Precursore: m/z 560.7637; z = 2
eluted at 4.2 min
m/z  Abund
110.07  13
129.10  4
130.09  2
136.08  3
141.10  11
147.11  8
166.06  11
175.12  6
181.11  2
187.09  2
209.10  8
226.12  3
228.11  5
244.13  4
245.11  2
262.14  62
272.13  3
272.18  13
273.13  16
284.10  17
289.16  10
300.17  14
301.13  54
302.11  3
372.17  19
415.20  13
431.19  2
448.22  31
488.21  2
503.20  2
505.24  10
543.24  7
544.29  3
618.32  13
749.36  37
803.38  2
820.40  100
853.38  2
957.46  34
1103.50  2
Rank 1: YHAMISENR
Confidence: 0.99
PTMs: none
Formula: C47H73N15O15S
Matched intensity: 60%
Backbone bonds with an ion: 7 of 8
Measured neutral mass: 1119.513 Da
Explained peaks: 110.07 [Imm-H] | 136.08 [Imm-Y] | 175.12 [y1+] | 181.11 [int HA-CO] | 209.10 [int HA] | 272.13 [y2-NH3+] | 273.13 [a2+] | 289.16 [y2+] | 301.13 [b2+] | 372.17 [b3+] | 488.21 [y4-NH3+] | 503.20 [b4+] | 505.24 [y4+] | 618.32 [y5+] | 749.36 [y6+] | 803.38 [y7-NH3+] | 820.40 [y7+] | 957.46 [y8+]

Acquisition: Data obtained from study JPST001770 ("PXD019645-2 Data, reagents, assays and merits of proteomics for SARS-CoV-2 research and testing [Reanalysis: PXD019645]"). Peptides were generated by digestion with trypsin. Spectra were acquired on Orbitrap Fusion Lumos.